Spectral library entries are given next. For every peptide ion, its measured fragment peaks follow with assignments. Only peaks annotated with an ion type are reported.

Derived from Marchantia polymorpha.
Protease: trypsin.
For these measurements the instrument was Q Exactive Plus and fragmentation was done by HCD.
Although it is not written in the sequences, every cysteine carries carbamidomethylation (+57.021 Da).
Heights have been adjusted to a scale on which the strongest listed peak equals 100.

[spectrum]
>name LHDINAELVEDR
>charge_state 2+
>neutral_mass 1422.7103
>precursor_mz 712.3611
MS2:
MZ=1173.57, ab=100, ann=y10
MZ=251.15, ab=83, ann=b2
MZ=655.82, ab=60, ann=y11++
MZ=366.18, ab=47, ann=b3
MZ=945.46, ab=43, ann=y8
MZ=1058.54, ab=34, ann=y9
MZ=223.15, ab=21, ann=a2
MZ=175.12, ab=21, ann=y1
MZ=110.07, ab=20, ann=Imm-H
MZ=831.42, ab=14, ann=y7
MZ=253.09, ab=13, ann=int(HD)
MZ=290.14, ab=12, ann=y2
MZ=631.34, ab=11, ann=y5
MZ=760.38, ab=10, ann=y6
MZ=479.26, ab=8, ann=b4
MZ=647.31, ab=7, ann=b6-NH3
MZ=348.16, ab=7, ann=b3-H2O
MZ=793.38, ab=6, ann=b7
MZ=518.26, ab=6, ann=y4
MZ=419.19, ab=6, ann=y3
MZ=451.27, ab=5, ann=a4
MZ=928.43, ab=5, ann=y8-NH3
MZ=664.34, ab=4, ann=b6
MZ=646.81, ab=4, ann=y11-H2O++
MZ=1156.55, ab=4, ann=y10-NH3
MZ=593.30, ab=3, ann=b5
MZ=906.46, ab=2, ann=b8
MZ=1005.53, ab=2, ann=b9
MZ=576.28, ab=2, ann=b5-NH3
MZ=1041.51, ab=2, ann=y9-NH3
MZ=480.22, ab=2, ann=int(HDIN)
Conf.: confident, 99%

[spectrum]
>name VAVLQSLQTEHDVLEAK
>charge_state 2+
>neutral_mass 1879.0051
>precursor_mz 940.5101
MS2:
MZ=270.18, ab=100, ann=b3
MZ=1369.69, ab=89, ann=y12
MZ=805.92, ab=54, ann=y14++
MZ=171.11, ab=49, ann=b2
MZ=218.15, ab=48, ann=y2
MZ=1041.52, ab=48, ann=y9
MZ=1497.75, ab=41, ann=y13
MZ=1169.58, ab=40, ann=y10
MZ=855.45, ab=35, ann=y15++
MZ=1282.66, ab=35, ann=y11
MZ=1152.56, ab=27, ann=y10-NH3
MZ=383.26, ab=27, ann=b4
MZ=1662.86, ab=25, ann=b15
MZ=1480.73, ab=24, ann=y13-NH3
MZ=811.43, ab=23, ann=y7
MZ=460.28, ab=22, ann=y4
MZ=931.51, ab=20, ann=p-H2O++
MZ=147.11, ab=20, ann=y1
MZ=329.18, ab=20, ann=y3-H2O
MZ=347.19, ab=19, ann=y3
MZ=749.38, ab=19, ann=y13++
MZ=740.87, ab=18, ann=y13-NH3++
MZ=1610.84, ab=18, ann=y14
MZ=511.32, ab=17, ann=b5
MZ=129.10, ab=17, ann=y1-H2O
MZ=931.99, ab=16, ann=p-NH3++
MZ=242.15, ab=16, ann=int(LQ)
MZ=1420.74, ab=16, ann=b13
MZ=355.27, ab=16, ann=a4
MZ=1533.82, ab=15, ann=b14
MZ=1151.56, ab=15, ann=y10-H2O
MZ=559.34, ab=15, ann=y5
MZ=674.37, ab=15, ann=y6
MZ=1321.68, ab=15, ann=b12
MZ=685.35, ab=14, ann=y12++
MZ=412.26, ab=13, ann=int(AVLQ)
MZ=740.37, ab=12, ann=y13-H2O++
MZ=341.22, ab=10, ann=int(VLQ)
MZ=890.98, ab=10, ann=y16++
MZ=598.36, ab=10, ann=b6
MZ=143.12, ab=9, ann=a2
MZ=1733.90, ab=8, ann=b16
MZ=213.16, ab=8, ann=int(VL)
MZ=1023.50, ab=8, ann=y9-H2O
MZ=284.20, ab=8, ann=int(AVL)
MZ=661.34, ab=7, ann=b12++
MZ=130.09, ab=7, ann=y1-NH3
MZ=580.34, ab=7, ann=b6-H2O
MZ=185.16, ab=7, ann=int(VL-CO)
MZ=1479.73, ab=6, ann=y13-H2O
MZ=200.14, ab=6, ann=y2-H2O
MZ=839.50, ab=6, ann=b8
MZ=711.44, ab=6, ann=b7
MZ=846.95, ab=5, ann=y15-NH3++
MZ=101.07, ab=5, ann=Imm-Q
Conf.: confident, 99%

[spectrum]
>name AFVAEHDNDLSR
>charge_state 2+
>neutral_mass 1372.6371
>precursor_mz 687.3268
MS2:
MZ=219.11, ab=100, ann=b2
MZ=856.39, ab=76, ann=y7
MZ=1056.47, ab=72, ann=y9
MZ=578.27, ab=51, ann=y10++
MZ=191.12, ab=48, ann=a2
MZ=528.74, ab=47, ann=y9++
MZ=318.18, ab=45, ann=b3
MZ=428.70, ab=41, ann=y7++
MZ=985.43, ab=38, ann=y8
MZ=719.33, ab=36, ann=y6
MZ=604.30, ab=27, ann=y5
MZ=120.08, ab=24, ann=Imm-F
MZ=375.23, ab=21, ann=y3
MZ=1155.53, ab=21, ann=y10
MZ=110.07, ab=20, ann=Imm-H
MZ=175.12, ab=18, ann=y1
MZ=651.80, ab=17, ann=y11++
MZ=493.22, ab=13, ann=y8++
MZ=484.21, ab=11, ann=y8-H2O++
MZ=678.31, ab=10, ann=p-H2O++
MZ=389.22, ab=9, ann=b4
MZ=171.11, ab=8, ann=int(VA)
MZ=143.12, ab=8, ann=int(VA-CO)
MZ=338.15, ab=7, ann=int(AEH)
MZ=999.41, ab=7, ann=b9
MZ=490.27, ab=6, ann=y4
MZ=655.31, ab=6, ann=b6
MZ=967.43, ab=5, ann=y8-H2O
MZ=102.06, ab=5, ann=Imm-E
MZ=262.15, ab=5, ann=y2
Conf.: confident, 99%

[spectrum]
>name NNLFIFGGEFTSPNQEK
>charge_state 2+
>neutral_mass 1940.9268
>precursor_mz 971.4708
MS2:
MZ=342.18, ab=100, ann=b3
MZ=1340.61, ab=82, ann=y12
MZ=229.09, ab=69, ann=b2
MZ=1193.54, ab=58, ann=y11
MZ=615.31, ab=47, ann=y5
MZ=489.24, ab=43, ann=b4
MZ=1453.69, ab=38, ann=y13
MZ=1600.76, ab=25, ann=y14
MZ=702.34, ab=22, ann=y6
MZ=1136.52, ab=20, ann=y10
MZ=120.08, ab=18, ann=Imm-F
MZ=950.45, ab=16, ann=y8
MZ=803.39, ab=16, ann=y7
MZ=602.33, ab=14, ann=b5
MZ=325.15, ab=12, ann=b3-NH3
MZ=472.22, ab=11, ann=b4-NH3
MZ=129.10, ab=11, ann=y1-H2O
MZ=147.11, ab=9, ann=y1
MZ=585.31, ab=9, ann=b5-NH3
MZ=212.07, ab=8, ann=b2-NH3
MZ=461.25, ab=8, ann=a4
MZ=732.37, ab=8, ann=b6-NH3
MZ=314.18, ab=8, ann=a3
MZ=1079.50, ab=8, ann=y9
MZ=261.16, ab=7, ann=int(LF)
MZ=469.21, ab=7, ann=int(PNQE)
MZ=228.13, ab=6, ann=int(NL)
MZ=598.28, ab=5, ann=y5-NH3
MZ=130.09, ab=5, ann=y1-NH3
MZ=574.33, ab=5, ann=a5
MZ=375.20, ab=5, ann=int(NLF)
Conf.: confident, 99%

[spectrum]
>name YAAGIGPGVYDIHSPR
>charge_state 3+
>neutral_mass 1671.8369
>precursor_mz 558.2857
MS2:
MZ=136.08, ab=100, ann=Imm-Y
MZ=207.11, ab=67, ann=a2
MZ=235.11, ab=49, ann=b2
MZ=599.30, ab=49, ann=y11++
MZ=887.43, ab=48, ann=y7
MZ=570.79, ab=43, ann=y10++
MZ=359.20, ab=20, ann=y3
MZ=609.34, ab=20, ann=y5
MZ=496.26, ab=18, ann=y4
MZ=724.37, ab=17, ann=y6
MZ=155.08, ab=14, ann=int(GP)
MZ=1197.59, ab=14, ann=y11
MZ=1140.57, ab=13, ann=y10
MZ=1043.52, ab=13, ann=y9
MZ=272.17, ab=11, ann=y2
MZ=143.12, ab=9, ann=int(GI-CO)
MZ=212.10, ab=9, ann=int(GPG)
MZ=311.17, ab=9, ann=int(GPGV)
MZ=684.35, ab=8, ann=y13++
MZ=522.26, ab=8, ann=y9++
MZ=363.17, ab=8, ann=b4
MZ=986.50, ab=7, ann=y8
MZ=127.09, ab=7, ann=int(GP-CO)
MZ=254.15, ab=7, ann=int(PGV)
MZ=719.87, ab=7, ann=y14++
MZ=175.12, ab=6, ann=y1
MZ=444.22, ab=6, ann=y7++
MZ=200.10, ab=5, ann=int(AAG)
MZ=306.14, ab=5, ann=b3
MZ=299.17, ab=4, ann=int(AGIG)
MZ=710.86, ab=4, ann=y14-H2O++
MZ=171.11, ab=4, ann=int(GI)
MZ=655.84, ab=4, ann=y12++
MZ=532.24, ab=4, ann=int(PGVYD)
MZ=590.29, ab=4, ann=y11-H2O++
MZ=305.18, ab=4, ann=y5++
MZ=561.78, ab=3, ann=y10-H2O++
MZ=313.19, ab=3, ann=int(AAGI)
MZ=110.07, ab=3, ann=Imm-H
MZ=242.15, ab=3, ann=int(AGI)
MZ=675.35, ab=3, ann=y13-H2O++
MZ=869.42, ab=3, ann=y7-H2O
Conf.: confident, 99%